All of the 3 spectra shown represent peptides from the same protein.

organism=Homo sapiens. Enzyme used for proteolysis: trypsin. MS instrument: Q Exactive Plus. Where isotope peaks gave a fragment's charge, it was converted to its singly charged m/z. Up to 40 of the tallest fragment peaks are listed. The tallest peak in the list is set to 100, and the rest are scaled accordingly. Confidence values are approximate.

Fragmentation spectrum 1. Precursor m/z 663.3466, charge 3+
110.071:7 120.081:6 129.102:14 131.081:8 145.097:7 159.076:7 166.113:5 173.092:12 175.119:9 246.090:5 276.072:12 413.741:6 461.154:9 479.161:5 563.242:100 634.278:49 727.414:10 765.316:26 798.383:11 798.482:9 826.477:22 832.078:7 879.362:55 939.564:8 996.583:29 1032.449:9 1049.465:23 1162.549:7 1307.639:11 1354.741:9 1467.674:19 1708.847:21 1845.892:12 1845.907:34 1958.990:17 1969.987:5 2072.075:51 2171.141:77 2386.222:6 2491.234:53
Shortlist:
* TALKQQGVLGLNMAPC(+57.02)MR (prob. 99%)
Fragment annotation: a2 145.097 | b2 173.092 | y1 175.119 | int NM 246.090 | b8 2+ 413.741 | y4 563.242 | y5 634.278 | b7 727.414 | y6 765.316 | a8 798.482 | b8 826.477 | y7 879.362 | b9 939.564 | b10 996.583 | y9-NH3 1032.449 | y9 1049.465 | y10 1162.549 | b13 1354.741

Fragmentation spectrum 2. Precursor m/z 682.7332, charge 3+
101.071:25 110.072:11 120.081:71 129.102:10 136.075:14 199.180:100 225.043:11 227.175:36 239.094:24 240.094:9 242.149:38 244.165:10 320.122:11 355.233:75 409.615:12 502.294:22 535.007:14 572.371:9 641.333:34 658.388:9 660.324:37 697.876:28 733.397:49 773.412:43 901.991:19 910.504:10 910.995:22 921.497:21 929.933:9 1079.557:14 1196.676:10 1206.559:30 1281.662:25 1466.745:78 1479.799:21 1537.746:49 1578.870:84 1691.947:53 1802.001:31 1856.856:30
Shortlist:
* LLQILAITTGTYADKLSPK (prob. 99%)
Fragment annotation: imm. Q 101.071 | y1-H2O 129.102 | imm. Y 136.075 | a2 199.180 | b2 227.175 | int LQ 242.149 | y2 244.165 | b3 355.233 | y5 572.371 | y12 2+ 641.333 | y13 2+ 697.876 | y14 2+ 733.397 | y17-NH3 2+ 901.991 | y17 2+ 910.504 | y8 921.497 | y10 1079.557 | y12 1281.662 | y15 1578.870 | y16 1691.947 | y17-H2O 1802.001

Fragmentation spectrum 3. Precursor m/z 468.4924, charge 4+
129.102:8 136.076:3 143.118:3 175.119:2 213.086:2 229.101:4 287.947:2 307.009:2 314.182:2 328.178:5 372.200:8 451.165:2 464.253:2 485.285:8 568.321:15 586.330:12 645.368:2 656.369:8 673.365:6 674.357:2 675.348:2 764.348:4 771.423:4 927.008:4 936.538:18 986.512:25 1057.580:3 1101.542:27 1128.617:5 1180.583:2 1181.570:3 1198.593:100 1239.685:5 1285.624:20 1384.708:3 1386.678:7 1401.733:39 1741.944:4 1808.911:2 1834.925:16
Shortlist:
* RQSLTSPDSQSARPANR (prob. 99%)
Fragment annotation: y1 175.119 | int PD 213.086 | b6-H2O 2+ 328.178 | b3 372.200 | b4 485.285 | b5-H2O 568.321 | b5 586.330 | a6 645.368 | b6 673.365 | y7 771.423 | y9 986.512 | y10 1101.542 | y11-H2O 1180.583 | y11-NH3 1181.570 | y11 1198.593 | y12 1285.624 | y13 1386.678

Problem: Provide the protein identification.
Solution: Probable E3 ubiquitin-protein ligase HERC1 (HERC1, Q15751).